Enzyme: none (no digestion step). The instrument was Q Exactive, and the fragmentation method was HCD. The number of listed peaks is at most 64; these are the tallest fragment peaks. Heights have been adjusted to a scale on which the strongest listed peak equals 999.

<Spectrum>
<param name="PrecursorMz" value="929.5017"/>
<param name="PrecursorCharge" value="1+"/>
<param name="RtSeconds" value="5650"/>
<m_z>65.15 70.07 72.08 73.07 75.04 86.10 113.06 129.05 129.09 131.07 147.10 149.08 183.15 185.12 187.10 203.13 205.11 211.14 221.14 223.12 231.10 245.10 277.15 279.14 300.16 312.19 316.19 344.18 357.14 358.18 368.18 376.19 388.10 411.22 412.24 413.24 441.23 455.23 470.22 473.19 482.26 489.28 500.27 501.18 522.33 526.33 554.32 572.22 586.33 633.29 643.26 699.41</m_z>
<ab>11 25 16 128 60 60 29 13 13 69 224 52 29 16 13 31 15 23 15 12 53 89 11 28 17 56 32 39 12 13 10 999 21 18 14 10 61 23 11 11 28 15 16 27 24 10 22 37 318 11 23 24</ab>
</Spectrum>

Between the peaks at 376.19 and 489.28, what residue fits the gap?
Gap: 113.09 | Match: leucine or isoleucine (L/I) | Residue mass: 113.08

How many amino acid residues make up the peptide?
8 residues in total.

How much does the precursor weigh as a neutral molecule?
928.494 Da, i.e. (m/z − 1.00728) × 1.

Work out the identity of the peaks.
70.07,P immonium
86.10,L/I immonium
183.15,int. IP-CO
211.14,int. IP
231.10,b2
245.10,int. PM(ox)
279.14,y2
312.19,y3-CH4SO
316.19,a3
344.18,b3
358.18,y3-H2O
376.19,y3
413.24,a4
441.23,b4
455.23,int. PLPM(ox)
489.28,y4
522.33,y5-CH4SO
526.33,a5
554.32,b5
586.33,y5
699.41,y6

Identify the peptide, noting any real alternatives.
TEIPLPM(ox)L
Probability: 0.99

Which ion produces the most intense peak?
Peak m/z 376.19 -> y3: the last 3 residues (PML), charge 1+.

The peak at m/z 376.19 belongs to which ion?
The peak at m/z 376.19 belongs to y3, i.e. the last 3 residues (PML), charge 1+.

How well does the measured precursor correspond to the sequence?
+0.5 ppm, based on a calculated m/z of 929.5012.